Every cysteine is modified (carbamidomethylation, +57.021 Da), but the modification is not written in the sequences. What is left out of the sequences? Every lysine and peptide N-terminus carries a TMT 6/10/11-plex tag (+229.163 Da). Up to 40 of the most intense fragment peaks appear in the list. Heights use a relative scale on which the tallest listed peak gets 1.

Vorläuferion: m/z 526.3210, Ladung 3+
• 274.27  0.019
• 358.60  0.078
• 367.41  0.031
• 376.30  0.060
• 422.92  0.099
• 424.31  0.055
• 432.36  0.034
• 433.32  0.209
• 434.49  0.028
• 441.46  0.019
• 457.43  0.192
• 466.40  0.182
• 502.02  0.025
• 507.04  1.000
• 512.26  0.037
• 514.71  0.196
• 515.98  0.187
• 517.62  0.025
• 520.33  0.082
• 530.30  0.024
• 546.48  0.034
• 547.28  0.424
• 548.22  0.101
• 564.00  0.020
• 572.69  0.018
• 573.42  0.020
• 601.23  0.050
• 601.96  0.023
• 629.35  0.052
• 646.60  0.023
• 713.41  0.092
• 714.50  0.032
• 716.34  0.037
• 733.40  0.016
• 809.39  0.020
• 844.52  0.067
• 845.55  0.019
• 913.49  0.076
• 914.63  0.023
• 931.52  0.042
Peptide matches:
#1 ILSGIMSVNGK: 99%
Mods: only the fixed ones
Calculated mass: 1575.9424 Da
Share of listed intensity explained: 81%
Cleavages seen: 6 of 10
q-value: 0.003
Termini: one end was not made by the enzyme
Peak annotations: 367.41 y(5)^2, 376.30 y(1), 422.92 b(6)^2, 433.32 y(2), 434.49 y(2) isotope, 457.43 b(7)-18^2, 466.40 b(7)^2, 507.04 b(8)-18^2, 515.98 b(8)^2, 520.33 prec-18^3, 530.30 y(3)-17, 547.28 y(3), 548.22 y(3) isotope, 564.00 b(9)-18^2, 629.35 y(4)-17, 713.41 b(5), 714.50 b(5) isotope, 733.40 y(5), 844.52 b(6), 845.55 b(6) isotope, 913.49 b(7)-18, 914.63 b(7)-18 isotope, 931.52 b(7)

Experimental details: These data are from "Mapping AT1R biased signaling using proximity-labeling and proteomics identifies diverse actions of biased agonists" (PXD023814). The sample was obtained from Homo sapiens. Experimental condition: material: cells (streptavidin-enriched proximity-labeled proteins); genotype: doxycycline-inducible AT1R-APEX overexpression; extract: biotin-streptavidin enrichment; method: TMT multiplexed labeling, Orbitrap. Protein digestion was performed with trypsin. For these spectra the fragmentation method was CID. Low-resolution MS/MS; allow 0.5 m/z on fragment masses.